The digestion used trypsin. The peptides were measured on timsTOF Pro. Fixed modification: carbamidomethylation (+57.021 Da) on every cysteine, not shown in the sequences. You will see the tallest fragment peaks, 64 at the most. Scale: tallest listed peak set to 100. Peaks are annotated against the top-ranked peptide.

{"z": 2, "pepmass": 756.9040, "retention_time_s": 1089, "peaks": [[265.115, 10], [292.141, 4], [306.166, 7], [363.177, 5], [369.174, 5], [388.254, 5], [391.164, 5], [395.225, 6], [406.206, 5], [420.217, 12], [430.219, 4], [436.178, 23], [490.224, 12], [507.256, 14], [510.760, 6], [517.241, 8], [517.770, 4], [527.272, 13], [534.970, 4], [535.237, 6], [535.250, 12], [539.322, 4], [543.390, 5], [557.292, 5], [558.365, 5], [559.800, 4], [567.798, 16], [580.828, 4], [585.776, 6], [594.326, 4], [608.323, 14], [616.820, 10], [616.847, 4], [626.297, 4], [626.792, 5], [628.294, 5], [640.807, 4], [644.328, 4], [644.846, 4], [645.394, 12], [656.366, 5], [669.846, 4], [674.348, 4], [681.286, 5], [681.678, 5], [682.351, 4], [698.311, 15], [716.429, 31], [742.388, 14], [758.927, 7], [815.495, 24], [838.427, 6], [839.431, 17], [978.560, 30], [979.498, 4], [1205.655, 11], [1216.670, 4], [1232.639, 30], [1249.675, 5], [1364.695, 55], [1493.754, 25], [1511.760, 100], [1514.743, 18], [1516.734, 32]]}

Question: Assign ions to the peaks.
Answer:
mz,ion
388.254,y4
558.365,y6
645.394,y7
716.429,y8
815.495,y9
978.560,y10
539.322,y11++
265.115,b2
436.178,b4
535.250,b5
698.311,b6
517.241,b5-H2O
681.286,b6-NH3
507.256,a5

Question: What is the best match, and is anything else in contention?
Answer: TYGNVYVASVALGAK (prob. 99%)

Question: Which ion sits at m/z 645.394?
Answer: The ion observed at m/z 645.394 is y7. It represents the last 7 residues (SVALGAK), charge 1+.

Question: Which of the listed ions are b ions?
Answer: b2, b4, b5 and b6.

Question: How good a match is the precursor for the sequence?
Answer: Theoretical m/z 756.9065; mass error -3.3 ppm.